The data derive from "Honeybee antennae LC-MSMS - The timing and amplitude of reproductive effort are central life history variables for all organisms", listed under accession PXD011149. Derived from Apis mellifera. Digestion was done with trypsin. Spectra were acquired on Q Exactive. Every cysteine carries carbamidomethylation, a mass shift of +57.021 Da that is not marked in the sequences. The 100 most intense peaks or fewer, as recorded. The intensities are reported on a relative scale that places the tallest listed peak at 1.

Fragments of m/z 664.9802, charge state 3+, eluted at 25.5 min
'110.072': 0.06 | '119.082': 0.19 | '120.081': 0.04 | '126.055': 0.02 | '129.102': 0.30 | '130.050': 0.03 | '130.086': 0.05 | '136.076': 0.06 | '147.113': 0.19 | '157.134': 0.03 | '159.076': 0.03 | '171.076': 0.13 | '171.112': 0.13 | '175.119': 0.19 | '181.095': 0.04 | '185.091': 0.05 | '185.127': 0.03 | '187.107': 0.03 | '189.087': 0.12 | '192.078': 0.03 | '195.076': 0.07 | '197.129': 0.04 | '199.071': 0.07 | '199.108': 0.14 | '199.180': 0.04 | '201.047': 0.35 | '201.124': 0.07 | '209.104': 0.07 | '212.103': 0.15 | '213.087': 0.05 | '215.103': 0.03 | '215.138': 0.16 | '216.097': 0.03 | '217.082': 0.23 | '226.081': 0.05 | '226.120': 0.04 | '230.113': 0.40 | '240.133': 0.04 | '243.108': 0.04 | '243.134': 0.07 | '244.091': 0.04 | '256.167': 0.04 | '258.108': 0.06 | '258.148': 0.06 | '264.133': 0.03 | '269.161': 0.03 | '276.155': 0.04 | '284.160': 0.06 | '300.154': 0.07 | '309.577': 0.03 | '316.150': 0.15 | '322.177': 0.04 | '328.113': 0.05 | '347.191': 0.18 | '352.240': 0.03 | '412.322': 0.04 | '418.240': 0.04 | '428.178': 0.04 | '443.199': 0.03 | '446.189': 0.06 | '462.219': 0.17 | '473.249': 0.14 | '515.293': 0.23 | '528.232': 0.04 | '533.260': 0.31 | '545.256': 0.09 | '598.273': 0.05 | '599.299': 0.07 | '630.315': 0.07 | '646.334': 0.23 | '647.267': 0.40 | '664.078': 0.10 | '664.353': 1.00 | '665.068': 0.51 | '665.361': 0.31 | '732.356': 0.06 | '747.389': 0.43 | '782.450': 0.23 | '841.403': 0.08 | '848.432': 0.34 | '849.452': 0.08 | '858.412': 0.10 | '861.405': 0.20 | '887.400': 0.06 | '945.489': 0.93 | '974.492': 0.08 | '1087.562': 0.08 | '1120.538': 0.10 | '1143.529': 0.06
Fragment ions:
  129.10 y1-18
  130.09 y1-17
  147.11 y1
  157.13 int(LA-28)
  159.08 int(AS)
  171.11 int(VA)
  181.10 int(TP-18)
  185.13 int(LA)
  187.11 int(DV-28)
  189.09 int(TD-28)
  197.13 int(TL-18)
  199.07 int(TD-18)
  199.11 int(TP)
  212.10 b2-18
  213.09 b2-17
  215.10 int(DV)
  215.14 int(TL)
  217.08 int(TD)
  230.11 b2
  258.11 int(ADA)
  258.15 y2-18
  276.16 y2
  300.15 int(TPT)
  316.15 int(TDV)
  347.19 y3
  428.18 b4-18
  446.19 b4
  462.22 y4
  473.25 y9^2
  528.23 b5-17
  533.26 y5
  545.26 b5
  646.33 y6
  747.39 y7
  848.43 y8
  945.49 y9
Potential peptides:
- TQTDVASEDTPTTLADAEK | 99%
Modifications: none
Error: +0.8 ppm
Explained intensity: 48%
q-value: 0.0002
Order not fixed by the main ion series: T1-Q2, T3-D4, A6-T10